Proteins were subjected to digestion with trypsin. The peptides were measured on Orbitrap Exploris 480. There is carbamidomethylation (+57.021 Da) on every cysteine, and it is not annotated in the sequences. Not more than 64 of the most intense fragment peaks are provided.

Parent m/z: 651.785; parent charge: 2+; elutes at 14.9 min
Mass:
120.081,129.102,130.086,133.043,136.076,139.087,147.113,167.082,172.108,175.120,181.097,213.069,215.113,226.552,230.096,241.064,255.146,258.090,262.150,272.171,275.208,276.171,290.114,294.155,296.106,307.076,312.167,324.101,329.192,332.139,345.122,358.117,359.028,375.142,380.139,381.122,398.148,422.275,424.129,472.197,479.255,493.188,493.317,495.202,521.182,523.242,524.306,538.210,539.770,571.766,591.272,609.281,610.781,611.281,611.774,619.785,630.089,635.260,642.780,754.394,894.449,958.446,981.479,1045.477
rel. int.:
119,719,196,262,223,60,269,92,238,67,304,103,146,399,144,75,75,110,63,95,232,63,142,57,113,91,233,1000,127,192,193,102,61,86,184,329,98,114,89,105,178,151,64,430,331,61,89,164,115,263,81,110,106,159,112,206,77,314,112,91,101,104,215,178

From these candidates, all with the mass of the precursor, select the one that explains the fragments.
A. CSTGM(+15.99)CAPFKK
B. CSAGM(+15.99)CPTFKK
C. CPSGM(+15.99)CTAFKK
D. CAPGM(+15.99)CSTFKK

Answer: C

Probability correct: 0.99
Assigned peaks:
120.081: imm F
129.102: y1-H2O
130.086: y1-NH3
133.043: a1
147.113: y1
230.096: a2
258.090: b2
275.208: y2
345.122: b3
422.275: y3
493.317: y4
523.242: y9^2
539.770: y10-CH4SO^2
571.766: y10^2
619.785: parent-CH4SO^2
642.780: parent-H2O^2
754.394: y6
894.449: y8-CH4SO
958.446: y8
981.479: y9-CH4SO
1045.477: y9